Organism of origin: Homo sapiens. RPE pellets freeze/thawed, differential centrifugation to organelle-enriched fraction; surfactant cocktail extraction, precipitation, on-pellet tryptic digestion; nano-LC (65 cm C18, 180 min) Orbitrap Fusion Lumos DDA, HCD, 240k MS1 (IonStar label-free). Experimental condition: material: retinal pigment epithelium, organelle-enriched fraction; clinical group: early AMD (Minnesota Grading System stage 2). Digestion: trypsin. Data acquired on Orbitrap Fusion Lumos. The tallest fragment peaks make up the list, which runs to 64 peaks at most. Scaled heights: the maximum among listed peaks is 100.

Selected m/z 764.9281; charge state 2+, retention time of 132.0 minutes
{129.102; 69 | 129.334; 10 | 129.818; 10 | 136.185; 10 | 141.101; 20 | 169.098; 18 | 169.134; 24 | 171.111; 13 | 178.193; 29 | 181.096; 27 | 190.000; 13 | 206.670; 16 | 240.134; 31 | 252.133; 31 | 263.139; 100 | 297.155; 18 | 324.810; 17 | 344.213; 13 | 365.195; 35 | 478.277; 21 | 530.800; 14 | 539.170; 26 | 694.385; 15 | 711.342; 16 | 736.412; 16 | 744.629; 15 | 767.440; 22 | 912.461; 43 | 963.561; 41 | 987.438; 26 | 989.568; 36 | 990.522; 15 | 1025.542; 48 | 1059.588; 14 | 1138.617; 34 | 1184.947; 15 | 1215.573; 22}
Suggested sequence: LNHLSFAELLKPF
Assignment confidence: firm
PTMs: none
Calculated monoisotopic mass: 1527.8449 Da
Error: -2.2 ppm
Matched intensity: 30%
Cleavages seen: 6 of 12
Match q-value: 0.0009
Measured neutral mass: 1527.842 Da
Specificity: one end was not made by the enzyme
Residues the ladder does not order: L1-H3, S5-E8, P12-F13
Annotated peaks: [(263.139, "y2"), (365.195, "b3"), (478.277, "b4"), (912.461, "b8"), (1025.542, "b9"), (1138.617, "b10")]